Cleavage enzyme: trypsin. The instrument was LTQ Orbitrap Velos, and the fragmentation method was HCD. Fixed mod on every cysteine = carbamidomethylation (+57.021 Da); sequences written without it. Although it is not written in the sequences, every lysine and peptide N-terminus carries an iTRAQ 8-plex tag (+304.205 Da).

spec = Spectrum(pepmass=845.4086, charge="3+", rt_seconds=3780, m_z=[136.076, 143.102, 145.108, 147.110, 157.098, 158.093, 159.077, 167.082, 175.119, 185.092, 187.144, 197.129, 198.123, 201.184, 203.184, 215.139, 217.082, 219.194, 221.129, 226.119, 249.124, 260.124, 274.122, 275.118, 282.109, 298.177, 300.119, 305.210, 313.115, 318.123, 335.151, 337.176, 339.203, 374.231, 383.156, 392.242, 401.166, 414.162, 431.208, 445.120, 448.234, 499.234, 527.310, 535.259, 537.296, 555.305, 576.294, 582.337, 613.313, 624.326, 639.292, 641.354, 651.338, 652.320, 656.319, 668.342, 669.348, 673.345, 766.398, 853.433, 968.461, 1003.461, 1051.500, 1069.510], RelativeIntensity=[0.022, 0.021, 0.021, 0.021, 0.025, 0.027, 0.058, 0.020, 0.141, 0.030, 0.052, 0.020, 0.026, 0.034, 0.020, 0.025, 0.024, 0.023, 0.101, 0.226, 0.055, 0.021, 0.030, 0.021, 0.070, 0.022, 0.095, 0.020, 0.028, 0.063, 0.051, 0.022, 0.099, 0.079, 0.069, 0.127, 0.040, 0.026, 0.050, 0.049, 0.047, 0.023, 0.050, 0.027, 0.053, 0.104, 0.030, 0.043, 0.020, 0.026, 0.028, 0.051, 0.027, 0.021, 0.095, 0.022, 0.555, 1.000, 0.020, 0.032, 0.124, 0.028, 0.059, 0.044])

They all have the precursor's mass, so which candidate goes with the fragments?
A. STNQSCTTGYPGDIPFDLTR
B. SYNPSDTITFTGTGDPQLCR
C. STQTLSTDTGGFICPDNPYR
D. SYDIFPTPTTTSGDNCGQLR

SYNPSDTITFTGTGDPQLCR (B). A count of matched b and y ions gives 3 for A, 14 for B, 2 for C and 3 for D.

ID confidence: confident, 99%
Matched peaks: 673.35 y5; 669.35 b3; 226.12 internal-PQ; 175.12 y1; 392.24 b1; 968.46 b6; 555.31 b2; 221.13 internal-TF-CO; 339.20 internal-PQL; 656.32 y5-NH3; 300.12 internal-PSD; 282.11 internal-PSD-H2O; 318.12 y2-NH3; 1051.50 b7-H2O; 159.08 internal-TG; 249.12 internal-TF; 537.30 b2-H2O; 187.14 internal-TI-CO; 335.15 y2; 641.35 a3; 527.31 a2; 431.21 y3-NH3; 448.23 y3; 1069.51 b7; 401.17 internal-PSDT; 853.43 b5; 274.12 internal-LC; 185.09 internal-PS; 576.29 y4; 1003.46 y9; 651.34 b3-H2O; 158.09 y1-NH3; 414.16 internal-NPSD; 198.12 internal-PQ-CO; 157.10 internal-PS-CO; 215.14 internal-TI; 217.08 internal-DT; 499.23 internal-PQLC; 337.18 y5++; 136.08 imm(Y); 652.32 b3-NH3; 260.12 internal-TGT; 167.08 internal-PS-H2O; 197.13 internal-TI-H2O; 766.40 b4; 305.21 cleaved tag